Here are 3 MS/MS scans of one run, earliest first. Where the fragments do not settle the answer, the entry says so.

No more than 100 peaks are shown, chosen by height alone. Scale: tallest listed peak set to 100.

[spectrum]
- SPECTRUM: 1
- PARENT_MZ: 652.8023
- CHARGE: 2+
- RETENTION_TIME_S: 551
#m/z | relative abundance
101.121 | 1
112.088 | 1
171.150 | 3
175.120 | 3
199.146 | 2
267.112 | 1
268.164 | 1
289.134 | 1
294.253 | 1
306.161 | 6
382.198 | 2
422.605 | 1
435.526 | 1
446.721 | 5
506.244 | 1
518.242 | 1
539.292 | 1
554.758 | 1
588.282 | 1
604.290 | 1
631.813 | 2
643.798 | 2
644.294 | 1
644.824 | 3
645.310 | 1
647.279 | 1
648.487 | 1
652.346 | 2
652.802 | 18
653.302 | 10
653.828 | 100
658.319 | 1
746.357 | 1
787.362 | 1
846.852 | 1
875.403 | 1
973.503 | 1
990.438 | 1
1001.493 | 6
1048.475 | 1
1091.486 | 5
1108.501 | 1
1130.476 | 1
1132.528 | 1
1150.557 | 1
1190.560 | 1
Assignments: 175.120 (y1 +R), 518.242 (y4 +PMD), 647.279 (y5 +E), 588.282 (y10++), 658.319 (b6), 787.362 (b7 +E), 1130.476 (b10 +PMD), 643.798 (prec-H2O++), 652.802 (prec++), 112.088 (imm(R-NH3)), 644.294 (prec-H2O++ 13C), 653.302 (prec++ 13C)
Sequences that fit:
1) ELSRGDEPMDR (moderate, 75%)

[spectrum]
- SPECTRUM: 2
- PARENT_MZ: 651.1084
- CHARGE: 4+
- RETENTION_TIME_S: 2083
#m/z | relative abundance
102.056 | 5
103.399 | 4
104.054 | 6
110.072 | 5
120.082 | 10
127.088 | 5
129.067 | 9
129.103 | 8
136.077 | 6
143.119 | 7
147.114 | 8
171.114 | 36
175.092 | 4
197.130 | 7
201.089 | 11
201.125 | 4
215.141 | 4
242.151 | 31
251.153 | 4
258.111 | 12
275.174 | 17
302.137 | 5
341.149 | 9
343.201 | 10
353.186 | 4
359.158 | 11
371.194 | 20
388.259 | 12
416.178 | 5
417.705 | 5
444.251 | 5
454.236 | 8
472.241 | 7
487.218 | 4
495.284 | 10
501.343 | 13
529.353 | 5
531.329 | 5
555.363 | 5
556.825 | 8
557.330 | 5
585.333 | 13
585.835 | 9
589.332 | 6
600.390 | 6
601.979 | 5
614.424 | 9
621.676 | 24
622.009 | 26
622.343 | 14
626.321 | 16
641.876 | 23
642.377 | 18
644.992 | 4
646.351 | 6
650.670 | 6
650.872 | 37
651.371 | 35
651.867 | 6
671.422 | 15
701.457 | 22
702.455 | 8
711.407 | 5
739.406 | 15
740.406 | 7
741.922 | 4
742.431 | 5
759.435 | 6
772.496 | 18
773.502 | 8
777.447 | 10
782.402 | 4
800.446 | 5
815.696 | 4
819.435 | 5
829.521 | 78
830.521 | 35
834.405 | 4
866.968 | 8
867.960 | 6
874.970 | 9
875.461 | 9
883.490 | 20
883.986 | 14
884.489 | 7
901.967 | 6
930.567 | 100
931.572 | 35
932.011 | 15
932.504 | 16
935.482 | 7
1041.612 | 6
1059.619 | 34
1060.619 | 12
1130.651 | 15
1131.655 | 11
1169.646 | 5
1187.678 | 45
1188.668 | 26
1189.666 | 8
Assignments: 147.114 (y1 +K), 741.922 (y13++), 777.447 (y14++ +A), 883.490 (y16++ +PD), 589.332 (y16+++), 932.011 (y17++ +P), 621.676 (y17+++), 251.153 (b2 +HI), 495.284 (b4 +LM), 626.321 (b5 +M), 739.406 (b6 +L), 129.103 (y1-H2O), 874.970 (y16-NH3++), 711.407 (a6), 102.056 (imm(E)), 104.054 (imm(M)), 110.072 (imm(H)), 622.009 (y17+++ 13C), 622.343 (y17+++ 13C2), 740.406 (b6 13C), 883.986 (y16++ 13C), 884.489 (y16++ 13C2)
Sequences that fit:
1) HILMMLPPDAPQEVVDAAEKRLK (strong, 90%)
Modifications: none; Monoisotopic mass: 2600.3818 Da; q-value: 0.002
Likely co-fragmented peptide: IGAETGASILLGAK, 2+, precursor 650.88. Ions: 171.114 (b2), 242.151 (b3), 275.174 (y3), 371.194 (b4), 388.259 (y4), 472.241 (b5), 501.343 (y5), 772.496 (y8), 829.521 (y9), 930.567 (y10), 1059.619 (y11), 1130.651 (y12), 1187.678 (y13)

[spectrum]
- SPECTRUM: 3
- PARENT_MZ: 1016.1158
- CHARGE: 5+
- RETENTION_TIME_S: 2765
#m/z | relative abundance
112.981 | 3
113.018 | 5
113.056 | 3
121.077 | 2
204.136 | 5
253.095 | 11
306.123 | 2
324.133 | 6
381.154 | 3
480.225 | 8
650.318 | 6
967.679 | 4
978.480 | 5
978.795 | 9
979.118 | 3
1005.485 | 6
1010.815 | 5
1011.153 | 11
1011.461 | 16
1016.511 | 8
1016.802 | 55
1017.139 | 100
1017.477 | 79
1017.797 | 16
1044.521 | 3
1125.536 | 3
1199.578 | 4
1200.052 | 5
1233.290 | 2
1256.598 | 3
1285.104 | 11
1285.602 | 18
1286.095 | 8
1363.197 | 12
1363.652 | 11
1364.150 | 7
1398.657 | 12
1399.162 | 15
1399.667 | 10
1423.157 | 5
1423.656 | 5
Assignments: none
Sequences that fit: unidentified

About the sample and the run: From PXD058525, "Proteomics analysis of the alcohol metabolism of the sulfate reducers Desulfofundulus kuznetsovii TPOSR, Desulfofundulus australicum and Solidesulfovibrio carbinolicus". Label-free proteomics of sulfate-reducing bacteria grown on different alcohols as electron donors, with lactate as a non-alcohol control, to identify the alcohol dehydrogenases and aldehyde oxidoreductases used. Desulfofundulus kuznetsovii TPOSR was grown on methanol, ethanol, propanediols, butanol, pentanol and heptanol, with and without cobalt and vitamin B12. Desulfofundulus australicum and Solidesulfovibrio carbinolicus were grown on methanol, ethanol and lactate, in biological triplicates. The sample was digested using trypsin. Setup: Orbitrap Exploris 480, HCD.